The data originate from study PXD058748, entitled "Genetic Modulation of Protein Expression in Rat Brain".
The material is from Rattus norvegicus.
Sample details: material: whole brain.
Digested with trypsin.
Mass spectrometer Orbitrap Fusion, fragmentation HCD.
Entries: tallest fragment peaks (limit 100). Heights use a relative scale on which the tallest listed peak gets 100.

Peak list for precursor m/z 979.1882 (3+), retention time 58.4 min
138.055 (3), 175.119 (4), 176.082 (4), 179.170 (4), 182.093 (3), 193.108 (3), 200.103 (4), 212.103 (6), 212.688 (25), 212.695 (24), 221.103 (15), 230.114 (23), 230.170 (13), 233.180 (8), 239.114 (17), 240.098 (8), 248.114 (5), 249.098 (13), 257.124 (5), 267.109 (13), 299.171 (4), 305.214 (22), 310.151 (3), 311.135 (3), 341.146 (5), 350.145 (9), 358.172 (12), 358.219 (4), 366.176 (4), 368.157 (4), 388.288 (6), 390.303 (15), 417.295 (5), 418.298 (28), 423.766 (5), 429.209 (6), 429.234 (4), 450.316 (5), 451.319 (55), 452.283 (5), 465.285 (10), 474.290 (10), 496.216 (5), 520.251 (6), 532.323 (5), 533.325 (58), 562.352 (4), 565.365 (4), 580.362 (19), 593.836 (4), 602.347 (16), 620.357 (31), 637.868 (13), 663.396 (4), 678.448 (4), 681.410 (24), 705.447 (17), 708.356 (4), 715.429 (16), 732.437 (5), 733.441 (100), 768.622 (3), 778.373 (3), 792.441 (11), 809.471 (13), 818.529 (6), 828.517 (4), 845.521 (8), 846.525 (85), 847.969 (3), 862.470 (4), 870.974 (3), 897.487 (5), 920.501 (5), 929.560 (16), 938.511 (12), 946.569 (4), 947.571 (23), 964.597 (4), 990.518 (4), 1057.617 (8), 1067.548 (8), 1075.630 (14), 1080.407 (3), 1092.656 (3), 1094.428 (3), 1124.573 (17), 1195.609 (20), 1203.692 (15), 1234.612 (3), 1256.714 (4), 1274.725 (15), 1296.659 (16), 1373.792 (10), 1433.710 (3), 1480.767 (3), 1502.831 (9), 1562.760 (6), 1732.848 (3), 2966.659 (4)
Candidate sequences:
  [TMTpro]-IDSLITQQAVEHTAGEEQTEK[TMTpro] | 0.99
Explained intensity: 78%
Bond coverage: 20 of 20
Protein's organism: Rattus norvegicus
Measured neutral mass: 2934.543 Da
Order taken from the database: none
Identified fragments: 451.319 is y1 | 580.362 is y2 | 681.410 is y3 | 809.471 is y4 | 938.511 is y5 | 1067.548 is y6 | 1124.573 is y7 | 1195.609 is y8 | 1296.659 is y9 | 1433.710 is y10 | 1562.760 is y11 | 418.298 is b1 | 533.325 is b2 | 620.357 is b3 | 733.441 is b4 | 846.525 is b5 | 947.571 is b6 | 1075.630 is b7 | 1203.692 is b8 | 1274.725 is b9 | 1373.792 is b10 | 1502.831 is b11 | 870.974 is b13^2 | 562.352 is y2-H2O | 663.396 is y3-H2O | 792.441 is y4-NH3 | 920.501 is y5-H2O | 708.356 is y10-H2O^2 | 602.347 is b3-H2O | 715.429 is b4-H2O | 828.517 is b5-H2O | 929.560 is b6-H2O | 1057.617 is b7-H2O | 1256.714 is b9-H2O | 862.470 is b13-NH3^2 | 897.487 is b14-H2O^2 | 990.518 is b16-H2O^2 | 1234.612 is b20-NH3^2 | 390.303 is a1 | 705.447 is a4 | 818.529 is a5 | 200.103 is int. QA | 212.103 is int. TQ-H2O | 221.103 is int. HT-H2O | 230.114 is int. TQ | 239.114 is int. HT | 249.098 is int. EH-H2O | 257.124 is int. QQ | 267.109 is int. EH | 299.171 is int. QAV | 310.151 is int. HTA | 350.145 is int. EHT-H2O | 358.172 is int. TQQ | 366.176 is int. VEH | 368.157 is int. EHT | 429.209 is int. TQQA | 429.234 is int. DSLI | 305.214 is tag ion